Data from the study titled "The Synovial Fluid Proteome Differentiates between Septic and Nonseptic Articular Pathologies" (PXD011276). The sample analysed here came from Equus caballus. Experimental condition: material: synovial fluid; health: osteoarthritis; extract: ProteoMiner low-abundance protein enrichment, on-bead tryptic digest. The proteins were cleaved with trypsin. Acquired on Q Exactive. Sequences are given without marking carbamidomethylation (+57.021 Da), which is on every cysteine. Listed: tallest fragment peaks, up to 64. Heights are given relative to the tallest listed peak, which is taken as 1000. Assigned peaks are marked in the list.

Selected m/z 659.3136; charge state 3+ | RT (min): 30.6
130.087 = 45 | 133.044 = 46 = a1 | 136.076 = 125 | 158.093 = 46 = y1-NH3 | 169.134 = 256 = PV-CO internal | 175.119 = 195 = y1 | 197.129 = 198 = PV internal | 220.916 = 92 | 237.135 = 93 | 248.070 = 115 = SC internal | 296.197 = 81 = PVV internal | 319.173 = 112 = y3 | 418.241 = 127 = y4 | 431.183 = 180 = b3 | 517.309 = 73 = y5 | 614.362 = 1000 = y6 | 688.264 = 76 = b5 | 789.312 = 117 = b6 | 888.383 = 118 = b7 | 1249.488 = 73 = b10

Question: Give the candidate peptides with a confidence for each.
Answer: CRNPCTVSCNIPVVSGR
How sure: very strong
Competing matches: none

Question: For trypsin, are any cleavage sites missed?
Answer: 1 found, after R2.

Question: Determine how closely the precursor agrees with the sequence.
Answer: The calculated m/z comes out at 659.3135, for an error of +0.2 ppm.

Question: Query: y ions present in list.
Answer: y1, y3, y4, y5 and y6.